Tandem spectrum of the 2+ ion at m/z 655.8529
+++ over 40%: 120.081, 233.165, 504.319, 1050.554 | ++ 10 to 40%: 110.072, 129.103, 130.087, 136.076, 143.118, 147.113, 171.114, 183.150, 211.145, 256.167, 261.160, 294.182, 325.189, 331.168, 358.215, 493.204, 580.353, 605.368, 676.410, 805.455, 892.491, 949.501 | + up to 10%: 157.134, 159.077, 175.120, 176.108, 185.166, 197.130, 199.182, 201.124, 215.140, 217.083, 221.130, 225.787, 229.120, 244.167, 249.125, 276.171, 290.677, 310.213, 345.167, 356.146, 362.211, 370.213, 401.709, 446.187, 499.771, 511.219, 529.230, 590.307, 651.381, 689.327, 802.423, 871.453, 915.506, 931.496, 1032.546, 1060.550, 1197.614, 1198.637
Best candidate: IFTGSEATPIFK (prob. 99%)
Modified residues: none
Chemical formula: C62H95N13O18
Cleavages seen: 10 of 11
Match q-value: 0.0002
Observed mass: 1309.691 Da
Stretches of unproven order: P9-I10
Annotation:
- 120.08: imm. F
- 129.10: y1-H2O
- 130.09: y1-NH3
- 147.11: y1
- 159.08: int TG
- 183.15: int PI-CO
- 211.15: int PI
- 217.08: int SE
- 221.13: int FT-CO
- 233.17: a2
- 249.13: int FT
- 261.16: b2
- 276.17: y2-H2O
- 294.18: y2
- 358.22: int PIF
- 362.21: b3
- 504.32: y4
- 590.31: y11-H2O^2
- 605.37: y5
- 676.41: y6
- 805.46: y7
- 892.49: y8
- 931.50: y9-H2O
- 949.50: y9
- 1032.55: y10-H2O
- 1050.55: y10
- 1197.61: y11

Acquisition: The material is from Triticum aestivum. The sample: material: protoplasts; genotype: transient expression of TaSGT1-GFP; treatment: bait TaSGT1-GFP; time: 16 h after transfection; extract: immunoprecipitation eluate. Digestion: trypsin. How were the ions fragmented? By HCD.